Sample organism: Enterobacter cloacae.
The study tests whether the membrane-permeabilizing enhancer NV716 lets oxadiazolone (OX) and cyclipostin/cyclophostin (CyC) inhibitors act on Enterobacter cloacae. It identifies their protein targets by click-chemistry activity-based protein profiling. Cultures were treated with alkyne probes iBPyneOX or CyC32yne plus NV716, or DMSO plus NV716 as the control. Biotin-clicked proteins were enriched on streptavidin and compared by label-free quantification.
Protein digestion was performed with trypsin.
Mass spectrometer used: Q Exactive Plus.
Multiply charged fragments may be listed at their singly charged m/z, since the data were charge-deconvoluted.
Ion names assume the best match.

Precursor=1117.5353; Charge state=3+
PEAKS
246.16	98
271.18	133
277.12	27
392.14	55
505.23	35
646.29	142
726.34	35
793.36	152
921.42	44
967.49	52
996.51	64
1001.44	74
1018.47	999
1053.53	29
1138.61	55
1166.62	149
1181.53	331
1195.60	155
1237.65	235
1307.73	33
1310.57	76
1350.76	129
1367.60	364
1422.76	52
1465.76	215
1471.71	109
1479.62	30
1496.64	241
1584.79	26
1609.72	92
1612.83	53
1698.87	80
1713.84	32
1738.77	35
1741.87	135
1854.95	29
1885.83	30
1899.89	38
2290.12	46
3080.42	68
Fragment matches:
y2	246.16
b2	271.18
internal FE	277.12
internal DFE	392.14
internal IDFE	505.23
y6	646.29
internal PIRDED	726.34
y7	793.36
y8	921.42
b8	996.51
y9-NH3	1001.44
y9	1018.47
b9	1053.53
b10	1166.62
y10	1181.53
b11	1237.65
y11	1310.57
y12	1367.60
b13	1465.76
y13-NH3	1479.62
y13	1496.64
y14	1609.72
b14	1612.83
y15	1738.77
b15	1741.87
b16	1854.95
y16	1885.83
y27	3080.42
Best match: VK[+43.0058]PIRDEDGLAIDFEIEGEYPQFGNNDAR
ID confidence: 90%
Intensity explained: 83%
Cleavages seen: 17 of 28
Measured neutral mass: 3349.584 Da